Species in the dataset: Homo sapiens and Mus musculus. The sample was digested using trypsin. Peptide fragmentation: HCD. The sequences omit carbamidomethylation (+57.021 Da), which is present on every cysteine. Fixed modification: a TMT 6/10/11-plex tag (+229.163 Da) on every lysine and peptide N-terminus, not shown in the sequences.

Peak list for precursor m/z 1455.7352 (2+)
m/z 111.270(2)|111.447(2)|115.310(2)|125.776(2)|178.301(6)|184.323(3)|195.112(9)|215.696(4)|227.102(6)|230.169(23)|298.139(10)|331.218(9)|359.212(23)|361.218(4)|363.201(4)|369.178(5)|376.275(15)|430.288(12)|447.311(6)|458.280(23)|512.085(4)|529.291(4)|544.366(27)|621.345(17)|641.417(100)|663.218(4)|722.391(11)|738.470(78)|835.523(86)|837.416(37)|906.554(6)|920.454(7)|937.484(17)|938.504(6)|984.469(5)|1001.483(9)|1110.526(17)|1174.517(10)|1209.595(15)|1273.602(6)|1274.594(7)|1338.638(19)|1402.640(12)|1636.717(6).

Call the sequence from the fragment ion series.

The precursor ion at m/z 1455.7352 carries charge 2+, so its neutral mass is 2909.456 Da.

In the y series, reading runs from the C-terminus and begins at water plus a proton (19.018):
y1 376.275: +357.257 = K(+229.16)
y2 447.311: +71.036 = A
y3 544.366: +97.055 = P
y4 641.417: +97.051 = P
y5 738.470: +97.053 = P
y6 835.523: +97.053 = P
y7 906.554: +71.031 = A
From the last y ion to the whole peptide (MH+): 2003.91 = a stretch of undetermined residues

We read the b series from the N-terminus, starting from a proton (1.007):
b1 359.212: +358.205 = E with the terminal +229.16
b2 458.280: +99.068 = V
b3 621.345: +163.065 = Y
b4 722.391: +101.046 = T
b5 837.416: +115.025 = D
b(n) 1174.517: +337.101 = a stretch of undetermined residues
b(n) 1273.602: +99.085 = V
b(n) 1402.640: +129.038 = E

Given the precursor mass, the b ion at 1402.640 and the y ion at 906.554 break bonds that are 602.28 apart: a stretch of undetermined residues

That gives EVYTD<337.101>VE<602.28>APPPPAK; these steps do not settle the rest.

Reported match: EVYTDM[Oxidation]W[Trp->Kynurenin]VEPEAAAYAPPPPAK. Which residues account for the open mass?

337.101 = M[Oxidation]W[Trp->Kynurenin] (calculated 337.110)
602.28 = PEAAAY (calculated 602.270)
Total: 2909.456 Da calculated, 2909.456 Da from the precursor.

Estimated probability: 90%
Identified fragments: internal PP 195.112; internal EP 227.102; whole tag 230.169; internal PEA 298.139; a1 331.218; b1 359.212; internal APPP 363.201; internal PEAA 369.178; y1 376.275; a2 430.288; y2 447.311; b2 458.280; y3 544.366; b3 621.345; y4 641.417; b4 722.391; y5 738.470; y6 835.523; b5 837.416; y7 906.554; b6-64 920.454; b7-64 1110.526; b7 1174.517; b8-64 1209.595; b8 1273.602; b8 M+1 1274.594; b9-64 1338.638; b9 1402.640